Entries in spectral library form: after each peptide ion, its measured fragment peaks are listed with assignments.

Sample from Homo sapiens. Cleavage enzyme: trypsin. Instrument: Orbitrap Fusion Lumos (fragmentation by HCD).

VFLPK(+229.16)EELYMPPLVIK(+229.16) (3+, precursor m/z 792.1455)
    110.07		11.0
    120.08		53.4 imm(F)
    136.08		65.0 imm(Y)
    155.08		10.9
    159.09		10.4
    175.12		14.9
    178.32		58.8
    178.34		53.9
    183.15		12.4 internal-LP-CO
    187.14		11.3
    211.14		13.8 internal-LP
    219.15		23.9 a(2)
    230.17		41.3 tag ion
    247.14		18.8 b(2)
    337.19		13.9
    357.21		10.3
    376.28		59.6 y(1)
    399.79		15.5 y(5)++
    405.71		12.6
    407.26		14.4 internal-PPLV
    413.75		12.3
    434.73		10.1
    448.31		98.7 y(6)++
    455.32		12.7 internal-PK(+229.16)
    462.74		19.8
    466.23		10.6
    473.33		37.5
    489.36		71.6 y(2)
    495.28		14.7
    519.29		12.5
    576.32		34.5
    583.28		15.6
    584.36		15.2 b(8)-H2O++
    588.43		56.8 y(3)
    685.41		11.0
    701.52		20.8 y(4)
    711.39		14.8
    713.41		27.6 internal-PK(+229.16)EE
    714.40		11.3
    727.34		44.0
    739.39		67.0
    798.39		12.5
    798.56		60.7 y(5)
    810.42		31.1
    826.48		25.6 internal-PK(+229.16)EEL
    855.40		28.9
    867.45		17.6
    895.62		100.0 y(6)
    924.46		83.2
    942.42		14.2
    989.55		24.7 internal-PK(+229.16)EELY
    999.45		32.5
    1008.62		11.9
    1026.65		10.1 y(7)
    1037.54		14.9
    1072.62		12.0 b(7)
    1073.62		14.0 b(7) isotope
    1120.60		12.2
    1147.52		14.5
    1185.70		20.9 b(8)
    1186.72		12.9
    1348.77		21.8 b(9)
    1377.59		16.2
    1480.81		12.8
Reliability: 99%

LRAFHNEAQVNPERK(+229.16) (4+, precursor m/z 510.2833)
    110.07		52.9 imm(H)
    120.08		36.6 imm(F)
    136.08		18.7
    175.12		9.4
    178.33		36.7
    191.12		26.2 internal-AF-CO
    219.11		8.9 internal-AF
    230.17		50.3 tag ion
    253.17		9.8 b(2)-NH3
    266.69		8.2 y(2)++
    291.16		7.2
    299.18		100.0
    313.18		27.4 b(5)++
    341.23		9.4 b(3)
    356.21		8.6
    370.20		51.3 b(6)++
    376.28		25.6 y(1)
    379.74		19.4 y(4)++
    412.22		6.5
    420.73		9.6
    426.21		12.2 b(7)-NH3++
    428.23		9.1
    434.73		24.9 b(7)++
    436.76		13.4 y(5)++
    441.74		8.7
    447.74		9.2
    460.30		25.4 a(4)
    470.24		15.1 b(8)++
    486.30		29.6 y(6)++
    487.31		7.0
    488.30		43.6 b(4)
    488.98		36.0
    497.28		9.8
    505.32		9.4
    506.28		11.3
    541.81		9.5 y(7)-NH3++
    550.33		43.4 y(7)++
    559.27		11.8
    585.84		67.3 y(8)++
    590.84		6.9
    597.36		14.3 a(5)
    601.33		6.6
    601.83		7.7
    625.36		38.1 b(5)
    626.37		6.7
    641.36		13.5 y(9)-H2O++
    650.37		26.5 y(9)++
    655.37		10.3
    672.35		14.4
    682.37		7.3
    686.90		10.3
    698.87		8.2 y(10)-NH3++
    707.39		36.4 y(10)++
    739.40		6.6 b(6)
    741.44		15.5 y(4)-NH3
    783.39		9.6
    787.37		11.2
    790.45		8.5
    801.39		21.4
    855.48		8.2 y(5)-NH3
    862.49		16.4
    863.48		18.3
    864.49		26.7
    1013.55		9.0
Reliability: 99%

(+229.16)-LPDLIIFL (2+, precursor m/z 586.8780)
    113.15		1.5
    114.71		1.9
    119.50		1.7
    120.07		1.8
    120.08		57.0 imm(F)
    121.58		1.7
    146.63		2.0
    159.09		2.9
    160.82		2.1
    178.33		23.9
    183.15		2.8
    230.17		8.0 tag ion
    233.17		14.1
    261.16		4.5 y(2)-H2O
    279.17		26.4 y(2)
    315.26		4.0 a(1)
    343.26		23.2 b(1)
    376.28		4.7
    475.35		3.3
    555.34		33.6 b(3)
    640.42		3.0 a(4)
    668.42		80.2 b(4)
    672.42		3.6
    681.91		3.3
    753.51		10.2 a(5)
    781.50		100.0 b(5)
    781.67		5.0
    894.59		23.6 b(6)
    1027.23		2.7
Reliability: 98%

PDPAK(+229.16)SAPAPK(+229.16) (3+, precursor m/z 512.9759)
    110.07		10.5
    141.10		14.8 internal-PA-CO
    169.10		10.1 internal-PA
    178.32		7.2
    178.34		3.2
    185.09		15.0 a(2)
    213.09		21.9 b(2)
    230.17		30.0 tag ion
    237.17		6.7 y(2)++
    239.10		2.1
    263.68		20.0
    293.20		2.7
    298.19		9.9
    307.20		6.1
    313.24		4.1
    315.20		2.2
    319.71		5.3
    328.72		15.0
    330.27		4.6
    333.71		3.2
    342.72		3.5
    369.72		4.4 b(5)++
    376.28		15.3 y(1)
    377.24		1.7
    386.26		2.2
    391.23		1.7
    400.23		1.7
    413.24		2.3 b(6)++
    425.75		2.0
    429.30		2.7 internal-AK(+229.16)
    433.30		2.0
    434.76		7.3
    445.30		1.7 internal-K(+229.16)S
    448.76		3.1 b(7)++
    457.30		3.6
    472.33		3.0
    473.33		100.0 y(2)
    481.30		2.0
    490.32		2.7
    498.34		2.6
    516.33		5.5 internal-AK(+229.16)S
    526.35		18.6 y(3)-H2O
    544.36		12.1 y(3)
    578.88		4.7 y(7)++
    587.37		3.7 internal-AK(+229.16)SA
    595.38		5.7
    613.39		9.2 internal-PAK(+229.16)S
    630.42		2.4
    640.41		1.8
    641.42		51.1 y(4)
    656.43		6.8
    662.92		18.4 y(9)++
    666.41		4.0
    684.42		12.4 internal-PAK(+229.16)SA
    710.41		2.5
    712.45		3.9 y(5)
    720.43		2.4 y(10)++
    728.41		3.0
    781.45		2.1
    799.47		7.5
    852.51		1.9
    867.43		1.9
    896.50		2.2 b(7)
    1166.72		2.1
Reliability: 99%

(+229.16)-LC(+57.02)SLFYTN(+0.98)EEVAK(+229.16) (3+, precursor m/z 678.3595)
    110.07		8.5
    120.08		31.0 imm(F)
    136.08		50.3 imm(Y)
    175.12		7.8
    178.32		28.2
    178.34		4.8
    183.11		5.6 internal-SL-H2O
    199.07		5.5 internal-TN(+0.98)-H2O
    201.12		6.0 internal-SL
    217.08		14.5 internal-TN(+0.98)
    230.17		32.9 tag ion
    245.08		12.9 internal-N(+0.98)E
    265.12		4.8 internal-YT
    288.20		6.6
    328.11		5.1 internal-TN(+0.98)E-H2O
    343.25		9.1 b(1)
    346.13		9.5 internal-TN(+0.98)E
    347.71		6.9
    372.24		5.6
    374.12		9.9 internal-N(+0.98)EE
    376.28		48.6 y(1)
    392.23		4.2
    447.31		97.0 y(2)
    471.31		28.3
    473.33		6.8
    475.17		4.8 internal-TN(+0.98)EE
    503.29		9.5 b(2)
    505.78		4.4
    546.38		42.7 y(3)
    562.33		5.1 a(3)
    572.30		3.9
    590.32		30.9 b(3)
    601.37		9.1
    612.85		5.0
    613.36		5.0
    655.40		4.0
    657.41		7.7 y(4)-H2O
    674.37		5.6
    675.42		52.7 y(4)
    685.39		6.8 b(4)-H2O
    703.40		71.7 b(4)
    712.42		14.6
    730.41		7.9
    783.46		7.7
    804.47		10.4 y(5)
    822.48		14.7 a(5)
    849.46		4.7
    850.47		100.0 b(5)
    893.48		30.7
    895.38		5.6
    901.50		4.4
    919.50		24.4 y(6)
    964.32		4.2
    965.33		4.1
    985.55		9.3 a(6)
    1006.56		5.5
    1013.54		33.9 b(6)
    1020.55		9.5 y(7)
    1028.56		7.4
    1063.58		15.6
    1070.57		4.5
    1096.58		5.5 b(7)-H2O
    1114.59		12.0 b(7)
    1164.63		4.6
Reliability: 99%